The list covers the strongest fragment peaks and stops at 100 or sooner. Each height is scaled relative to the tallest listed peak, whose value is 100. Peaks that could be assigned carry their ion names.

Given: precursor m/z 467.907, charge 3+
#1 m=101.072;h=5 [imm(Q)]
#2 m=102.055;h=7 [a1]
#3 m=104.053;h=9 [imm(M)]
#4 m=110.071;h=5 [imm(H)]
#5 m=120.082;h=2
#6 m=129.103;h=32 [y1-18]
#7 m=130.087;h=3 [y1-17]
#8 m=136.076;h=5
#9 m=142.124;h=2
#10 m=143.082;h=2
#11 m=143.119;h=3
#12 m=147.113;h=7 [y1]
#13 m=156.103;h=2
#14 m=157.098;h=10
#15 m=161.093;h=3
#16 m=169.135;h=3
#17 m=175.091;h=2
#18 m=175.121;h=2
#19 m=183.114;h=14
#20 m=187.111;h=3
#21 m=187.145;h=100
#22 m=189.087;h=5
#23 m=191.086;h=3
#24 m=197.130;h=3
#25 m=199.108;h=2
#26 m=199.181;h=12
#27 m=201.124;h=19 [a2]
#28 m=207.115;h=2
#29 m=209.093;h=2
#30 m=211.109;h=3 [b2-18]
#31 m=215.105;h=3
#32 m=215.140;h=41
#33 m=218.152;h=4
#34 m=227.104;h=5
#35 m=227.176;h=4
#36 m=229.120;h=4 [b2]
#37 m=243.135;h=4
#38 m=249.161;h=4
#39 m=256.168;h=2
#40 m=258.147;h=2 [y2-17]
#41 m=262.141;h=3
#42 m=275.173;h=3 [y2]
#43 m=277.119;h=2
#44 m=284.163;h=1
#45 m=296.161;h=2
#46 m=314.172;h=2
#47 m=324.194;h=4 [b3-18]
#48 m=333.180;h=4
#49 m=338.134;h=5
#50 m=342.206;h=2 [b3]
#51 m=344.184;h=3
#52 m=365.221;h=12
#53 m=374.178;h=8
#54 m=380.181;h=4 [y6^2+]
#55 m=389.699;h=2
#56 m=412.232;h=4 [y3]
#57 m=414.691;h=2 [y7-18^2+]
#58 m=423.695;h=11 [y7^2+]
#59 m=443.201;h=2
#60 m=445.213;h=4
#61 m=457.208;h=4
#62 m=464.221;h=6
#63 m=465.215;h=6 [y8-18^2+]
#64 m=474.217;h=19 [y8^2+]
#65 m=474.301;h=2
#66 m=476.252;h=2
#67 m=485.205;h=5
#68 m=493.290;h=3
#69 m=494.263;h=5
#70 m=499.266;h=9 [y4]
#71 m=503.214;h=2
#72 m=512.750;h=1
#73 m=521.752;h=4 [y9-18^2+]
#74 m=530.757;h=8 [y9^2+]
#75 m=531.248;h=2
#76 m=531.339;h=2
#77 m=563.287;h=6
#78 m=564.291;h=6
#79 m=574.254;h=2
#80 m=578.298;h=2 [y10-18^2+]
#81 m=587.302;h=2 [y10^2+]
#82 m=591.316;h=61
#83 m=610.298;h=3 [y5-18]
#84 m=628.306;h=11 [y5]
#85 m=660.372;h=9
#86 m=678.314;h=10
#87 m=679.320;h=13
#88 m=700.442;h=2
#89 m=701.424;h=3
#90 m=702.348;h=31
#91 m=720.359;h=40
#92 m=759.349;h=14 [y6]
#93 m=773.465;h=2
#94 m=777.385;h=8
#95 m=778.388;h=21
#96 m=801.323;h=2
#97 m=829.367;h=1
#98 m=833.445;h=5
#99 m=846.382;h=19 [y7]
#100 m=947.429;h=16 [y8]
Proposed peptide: EVLLTSMESHQK - 99%
Elemental formula: C59H100N16O21S | Explained intensity: 30% | Backbone bonds with an ion: 10 of 11 | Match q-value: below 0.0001 | Protein match: Glycine--tRNA ligase beta subunit (glyS, Q72AU3) | Residues: 273-284 | Order not fixed by the main ion series: E1-V2
Looks chimeric with: GVVDVMADK (2+, m/z 467.24): 157.098 [b2] | 256.168 [b3] | 262.141 [y2] | 333.180 [y3] | 464.221 [y4] | 563.287 [y5] | 678.314 [y6] | 777.385 [y7]

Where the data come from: The study's record names Nitratidesulfovibrio vulgaris str. Hildenborough and Methanococcus maripaludis S2. Sample details: material: whole cells; medium: CCMA medium, anaerobic, 37 °C; time: stationary phase. Peptides were produced with trypsin as the protease. The spectra come from Orbitrap Exploris 480, and fragmentation was by HCD.